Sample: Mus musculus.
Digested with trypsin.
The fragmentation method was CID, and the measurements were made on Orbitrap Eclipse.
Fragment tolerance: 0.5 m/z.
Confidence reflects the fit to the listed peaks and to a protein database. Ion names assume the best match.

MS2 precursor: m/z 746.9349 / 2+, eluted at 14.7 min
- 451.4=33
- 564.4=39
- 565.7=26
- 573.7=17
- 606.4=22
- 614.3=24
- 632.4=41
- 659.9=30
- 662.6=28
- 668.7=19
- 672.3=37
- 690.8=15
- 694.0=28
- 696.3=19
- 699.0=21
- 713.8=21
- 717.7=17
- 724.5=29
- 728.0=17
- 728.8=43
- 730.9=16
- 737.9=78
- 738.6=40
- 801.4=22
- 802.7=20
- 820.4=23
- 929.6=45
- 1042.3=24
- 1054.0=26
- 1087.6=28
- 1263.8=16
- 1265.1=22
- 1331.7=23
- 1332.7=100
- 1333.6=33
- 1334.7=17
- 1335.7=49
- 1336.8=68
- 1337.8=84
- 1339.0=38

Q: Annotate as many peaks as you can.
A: y1+ (451.4), y2+ (564.4), y6+ (1087.6), b3+ (672.3), b4+ (801.4), b5+ (929.6), b6+ (1042.3), prec-H2O++ (737.9)

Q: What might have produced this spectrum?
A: {"[TMTpro]-THEEQLK[TMTpro]": "95%"}

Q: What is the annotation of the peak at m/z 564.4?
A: The ion observed at m/z 564.4 is y2+. It represents the last 2 residues (LK), charge 1+.

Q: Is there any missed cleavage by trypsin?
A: It has none.

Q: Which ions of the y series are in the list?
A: y1, y2 and y6.